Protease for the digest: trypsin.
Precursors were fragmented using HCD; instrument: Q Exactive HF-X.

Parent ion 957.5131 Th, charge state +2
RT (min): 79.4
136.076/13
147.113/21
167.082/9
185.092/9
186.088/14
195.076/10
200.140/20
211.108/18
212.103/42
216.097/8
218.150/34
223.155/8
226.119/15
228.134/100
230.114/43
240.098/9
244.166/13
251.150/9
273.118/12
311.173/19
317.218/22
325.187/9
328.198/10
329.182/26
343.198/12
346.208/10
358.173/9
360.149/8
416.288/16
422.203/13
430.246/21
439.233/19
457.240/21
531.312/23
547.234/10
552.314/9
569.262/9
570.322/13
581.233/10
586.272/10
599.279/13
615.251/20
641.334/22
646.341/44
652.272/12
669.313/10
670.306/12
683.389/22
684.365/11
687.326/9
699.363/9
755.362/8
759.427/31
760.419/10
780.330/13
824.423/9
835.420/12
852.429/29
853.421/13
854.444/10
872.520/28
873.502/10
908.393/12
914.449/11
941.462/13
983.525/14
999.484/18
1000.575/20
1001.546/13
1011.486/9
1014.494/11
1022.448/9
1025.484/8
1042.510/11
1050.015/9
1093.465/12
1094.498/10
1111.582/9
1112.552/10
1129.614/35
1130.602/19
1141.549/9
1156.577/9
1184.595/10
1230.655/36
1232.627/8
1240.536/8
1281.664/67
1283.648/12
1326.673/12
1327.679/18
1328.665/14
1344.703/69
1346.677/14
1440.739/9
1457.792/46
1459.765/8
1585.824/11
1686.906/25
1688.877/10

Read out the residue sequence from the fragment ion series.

The precursor ion (m/z 957.5131, charge 2+) has a neutral mass of 1913.012 Da.

For the y series, read from the C-terminus and start from water plus a proton (19.018):
y1 147.113: +128.095 = K
y2 218.150: +71.037 = A
y3 317.218: +99.068 = V
y4 416.288: +99.070 = V
y5 531.312: +115.024 = D
y6 646.341: +115.029 = D
y7 759.427: +113.086 = L/I
y8 872.520: +113.093 = L/I
y9 1000.575: +128.055 = Q
y10 1129.614: +129.039 = E
y11 1230.655: +101.041 = T
y12 1344.703: +114.048 = N
y13 1457.792: +113.089 = L/I
y15 1686.906: +229.114 = a gap (could be Q + T, in either order)
Gap from the last y ion to MH+: 227.11 = a gap (could be L/I + N, or Q + V, in either order)

b series, N-terminal end first, starting from the mass of a proton (1.007):
b2 228.134: +227.127 = a gap (could be A + R, or L/I + N, or Q + V, in either order)
b3 329.182: +101.048 = T
b4 457.240: +128.058 = Q
b5 570.322: +113.082 = L/I
b6 684.365: +114.043 = N
b8 914.449: +230.084 = a gap (could be E + T, in either order)
b9 1042.510: +128.061 = Q

Sequence with mass gaps: [227.127 Da]TQLNTEQLLDDVVAK. Mass does not tell L from I, so L stands for either.

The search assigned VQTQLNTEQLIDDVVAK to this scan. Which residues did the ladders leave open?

VQ weighs 227.127, for the gap of 227.127.
Total: 1913.011 Da calculated, 1913.012 Da from the precursor.

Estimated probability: 0.99
Ion assignments:
ion	m/z
y1	147.11
a2	200.14
b2-17	211.11
int(QT-18)	212.10
int(NT)	216.10
y2	218.15
b2	228.13
int(QT)	230.11
b3-18	311.17
y3	317.22
int(TQL-18)	325.19
b3	329.18
int(TQL)	343.20
int(QTQ)	358.17
y4	416.29
b4-18	439.23
b4	457.24
y5	531.31
b5-18	552.31
b5	570.32
y6	646.34
b6	684.37
y7	759.43
y8	872.52
b8	914.45
y9-17	983.53
y9	1000.58
b9-17	1025.48
b9	1042.51
y10-18	1111.58
y10	1129.61
y11	1230.66
y12-18	1326.67
y12-17	1327.68
y12	1344.70
y13-17	1440.74
y13	1457.79
y14	1585.82
y15	1686.91